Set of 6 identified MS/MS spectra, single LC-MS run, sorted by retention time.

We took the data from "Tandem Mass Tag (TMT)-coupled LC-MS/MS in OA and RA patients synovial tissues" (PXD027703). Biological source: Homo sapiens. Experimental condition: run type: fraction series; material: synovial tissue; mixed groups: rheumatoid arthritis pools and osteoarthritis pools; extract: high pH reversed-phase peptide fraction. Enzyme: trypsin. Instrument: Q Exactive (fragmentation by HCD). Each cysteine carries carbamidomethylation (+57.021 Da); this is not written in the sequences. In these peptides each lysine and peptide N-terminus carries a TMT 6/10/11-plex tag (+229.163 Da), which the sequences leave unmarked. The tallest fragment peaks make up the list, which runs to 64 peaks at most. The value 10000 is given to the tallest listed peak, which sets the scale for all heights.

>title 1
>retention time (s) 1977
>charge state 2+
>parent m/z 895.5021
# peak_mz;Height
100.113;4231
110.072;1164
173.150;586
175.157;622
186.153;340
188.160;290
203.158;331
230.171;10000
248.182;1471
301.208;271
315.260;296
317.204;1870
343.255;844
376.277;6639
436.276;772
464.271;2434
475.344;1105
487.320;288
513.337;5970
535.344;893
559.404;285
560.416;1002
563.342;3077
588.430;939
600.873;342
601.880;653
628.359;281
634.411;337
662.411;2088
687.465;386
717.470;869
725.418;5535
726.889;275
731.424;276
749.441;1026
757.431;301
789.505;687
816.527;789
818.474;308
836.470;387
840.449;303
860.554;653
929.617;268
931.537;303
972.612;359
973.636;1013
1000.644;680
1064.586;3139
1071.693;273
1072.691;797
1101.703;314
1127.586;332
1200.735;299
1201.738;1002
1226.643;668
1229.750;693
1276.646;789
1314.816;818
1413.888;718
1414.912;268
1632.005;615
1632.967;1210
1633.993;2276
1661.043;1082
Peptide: SFVVSSLDPDHK at M+1 (prob. 99%)
Intensity explained: 61% | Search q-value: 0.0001 | Taxon: Homo sapiens | Measured neutral mass: 1788.990 Da (M+1 peak)
Fragment ions:
110.072 imm. H
230.171 tag ion
317.204 b1+
376.277 y1+
436.276 a2+
464.271 b2+
513.337 y2+
535.344 a3+
563.342 b3+
628.359 y3+
634.411 a4+
662.411 b4+
725.418 y4+
731.424 b5-H2O+
749.441 b5+
818.474 b6-H2O+
836.470 b6+
840.449 y5+
931.537 b7-H2O+
1064.586 b8+
1127.586 y8+
1226.643 y9+
1276.646 b10+

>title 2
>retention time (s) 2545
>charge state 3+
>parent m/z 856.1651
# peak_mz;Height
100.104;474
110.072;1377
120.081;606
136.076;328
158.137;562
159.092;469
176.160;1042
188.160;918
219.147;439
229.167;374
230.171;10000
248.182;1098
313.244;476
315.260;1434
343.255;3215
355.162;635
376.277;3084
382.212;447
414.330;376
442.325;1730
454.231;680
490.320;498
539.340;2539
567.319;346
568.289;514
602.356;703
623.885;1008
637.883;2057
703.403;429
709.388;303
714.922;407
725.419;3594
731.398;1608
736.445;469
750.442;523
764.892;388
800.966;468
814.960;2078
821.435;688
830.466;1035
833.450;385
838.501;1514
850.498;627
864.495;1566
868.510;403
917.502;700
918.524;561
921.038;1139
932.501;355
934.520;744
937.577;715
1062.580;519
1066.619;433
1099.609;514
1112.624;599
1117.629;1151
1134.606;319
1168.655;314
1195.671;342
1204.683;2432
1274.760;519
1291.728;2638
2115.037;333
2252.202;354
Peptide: LVCEVSKPGAEVIWYK at M+1 (prob. 99%)
Intensity explained: 69% | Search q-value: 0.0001 | Taxon: Homo sapiens | Measured neutral mass: 2565.473 Da (M+1 peak)
Fragment ions:
136.076 imm. Y
159.092 imm. W
230.171 tag ion
315.260 a1+
343.255 b1+
355.162 int(PGAE)
376.277 y1+
414.330 a2+
442.325 b2+
454.231 int(PGAEV)
539.340 y2+
567.319 int(PGAEVI)
602.356 b3+
637.883 b7++
703.403 a4+
714.922 b9++
725.419 y3+
731.398 b4+
750.442 b10++
814.960 b11++
830.466 b5+
838.501 y4+
864.495 b12++
868.510 y11++
917.502 b6+
921.038 b13++
937.577 y5+
1062.580 y14++
1066.619 y6+
1274.760 b7+
1291.728 y9+

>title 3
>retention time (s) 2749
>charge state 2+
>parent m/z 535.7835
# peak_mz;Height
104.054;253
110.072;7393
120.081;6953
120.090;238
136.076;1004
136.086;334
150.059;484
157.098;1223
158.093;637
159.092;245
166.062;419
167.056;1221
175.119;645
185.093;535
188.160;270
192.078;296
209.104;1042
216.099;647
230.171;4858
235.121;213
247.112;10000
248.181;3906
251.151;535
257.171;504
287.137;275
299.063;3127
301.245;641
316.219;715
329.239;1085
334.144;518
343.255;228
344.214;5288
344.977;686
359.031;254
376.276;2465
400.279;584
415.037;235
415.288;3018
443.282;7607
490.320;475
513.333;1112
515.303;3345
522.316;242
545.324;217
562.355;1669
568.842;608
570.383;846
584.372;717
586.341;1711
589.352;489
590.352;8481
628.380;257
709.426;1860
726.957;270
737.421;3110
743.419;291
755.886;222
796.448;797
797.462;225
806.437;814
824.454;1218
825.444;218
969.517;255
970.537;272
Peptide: NVFFSPM (prob. 98%)
Intensity explained: 58% | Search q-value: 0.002 | Measured neutral mass: 1069.552 Da
Fragment ions:
104.054 imm. M
120.081 imm. F
150.059 y1+
157.098 int(SP-CO)
185.093 int(SP)
230.171 tag ion
247.112 y2+
316.219 a1+
334.144 y3+
344.214 b1+
415.288 a2+
443.282 b2+
562.355 a3+
590.352 b3+
709.426 a4+
737.421 b4+
806.437 b5-H2O+
824.454 b5+

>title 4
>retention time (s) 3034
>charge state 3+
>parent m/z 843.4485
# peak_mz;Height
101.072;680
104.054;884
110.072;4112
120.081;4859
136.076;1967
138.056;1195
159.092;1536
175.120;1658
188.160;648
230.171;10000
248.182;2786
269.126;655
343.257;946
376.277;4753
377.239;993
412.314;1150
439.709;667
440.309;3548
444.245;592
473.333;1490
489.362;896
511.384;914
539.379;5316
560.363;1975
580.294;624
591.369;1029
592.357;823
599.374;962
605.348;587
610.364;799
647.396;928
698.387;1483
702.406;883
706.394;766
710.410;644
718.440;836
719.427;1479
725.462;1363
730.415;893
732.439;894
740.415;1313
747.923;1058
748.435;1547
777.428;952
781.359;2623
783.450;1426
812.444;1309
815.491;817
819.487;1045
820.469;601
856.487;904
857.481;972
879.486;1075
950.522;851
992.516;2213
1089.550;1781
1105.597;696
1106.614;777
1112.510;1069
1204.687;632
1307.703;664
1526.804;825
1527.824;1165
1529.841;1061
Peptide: VAPADGFSDLAM[+15.9949]QVMTSPSK at M+2 (prob. 85%)
Intensity explained: 30% | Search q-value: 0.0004 | Taxon: Homo sapiens | Measured neutral mass: 2527.324 Da (M+2 peak)
Fragment ions:
101.072 imm. Q
104.054 imm. M
120.081 imm. F
230.171 tag ion
376.277 y1+
560.363 y3+
647.396 y4+
740.415 b6+
879.486 y6+
1089.550 b9+
1106.614 y8+

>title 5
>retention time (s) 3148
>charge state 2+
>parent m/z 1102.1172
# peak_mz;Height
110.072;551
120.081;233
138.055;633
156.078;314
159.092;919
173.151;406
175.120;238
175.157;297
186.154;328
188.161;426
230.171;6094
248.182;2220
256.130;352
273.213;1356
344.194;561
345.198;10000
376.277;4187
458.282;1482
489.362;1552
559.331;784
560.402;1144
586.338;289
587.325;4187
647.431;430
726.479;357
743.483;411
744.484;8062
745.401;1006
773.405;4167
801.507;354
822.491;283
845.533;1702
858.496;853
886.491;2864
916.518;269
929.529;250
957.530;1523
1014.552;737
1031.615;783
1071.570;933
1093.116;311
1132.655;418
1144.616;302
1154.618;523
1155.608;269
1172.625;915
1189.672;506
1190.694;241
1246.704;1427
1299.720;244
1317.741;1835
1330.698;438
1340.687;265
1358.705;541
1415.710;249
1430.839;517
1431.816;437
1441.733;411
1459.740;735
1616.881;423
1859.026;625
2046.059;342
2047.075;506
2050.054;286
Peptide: N[+0.9840]LEWIAGGTWTPSALK (prob. 99%)
Intensity explained: 83% | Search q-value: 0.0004 | Taxon: Homo sapiens | Measured neutral mass: 2202.220 Da
Fragment ions:
159.092 imm. W
230.171 tag ion
256.130 int(PSA)
345.198 b1+
376.277 y1+
458.282 b2+
489.362 y2+
559.331 a3+
560.402 y3+
586.338 y9-H2O++
587.325 b3+
647.431 y4+
726.479 y5-H2O+
744.484 y5+
773.405 b4+
845.533 y6+
858.496 a5+
886.491 b5+
929.529 a6+
957.530 b6+
1014.552 b7+
1031.615 y7+
1071.570 b8+
1093.116 precursor-H2O++
1132.655 y8+
1144.616 a9+
1154.618 b9-H2O+
1172.625 b9+
1189.672 y9+
1246.704 y10+
1299.720 y11-H2O+
1317.741 y11+
1330.698 a10+
1340.687 b10-H2O+
1358.705 b10+
1430.839 y12+
1441.733 b11-H2O+
1459.740 b11+
1859.026 y15+

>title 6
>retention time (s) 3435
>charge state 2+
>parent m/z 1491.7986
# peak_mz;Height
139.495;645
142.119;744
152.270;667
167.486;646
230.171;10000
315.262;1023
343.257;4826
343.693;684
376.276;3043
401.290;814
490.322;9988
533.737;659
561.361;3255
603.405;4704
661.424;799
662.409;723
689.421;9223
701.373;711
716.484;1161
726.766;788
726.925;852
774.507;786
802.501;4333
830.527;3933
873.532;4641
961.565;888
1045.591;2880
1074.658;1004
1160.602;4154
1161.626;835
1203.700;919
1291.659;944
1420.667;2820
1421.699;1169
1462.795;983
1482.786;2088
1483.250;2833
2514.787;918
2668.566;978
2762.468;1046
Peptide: LFAQLAGDDMEVSATELMNILNK at M+1 (prob. 99%)
Intensity explained: 80% | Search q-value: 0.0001 | Taxon: Homo sapiens | Measured neutral mass: 2981.583 Da (M+1 peak)
Fragment ions:
230.171 tag ion
315.262 a1+
343.257 b1+
376.276 y1+
490.322 b2+
561.361 b3+
603.405 y3+
661.424 a4+
689.421 b4+
716.484 y4+
774.507 a5+
802.501 b5+
830.527 y5+
873.532 b6+
961.565 y6+
1045.591 b8+
1074.658 y7+
1160.602 b9+
1203.700 y8+
1291.659 b10+
1462.795 y11+
1482.786 precursor-NH3++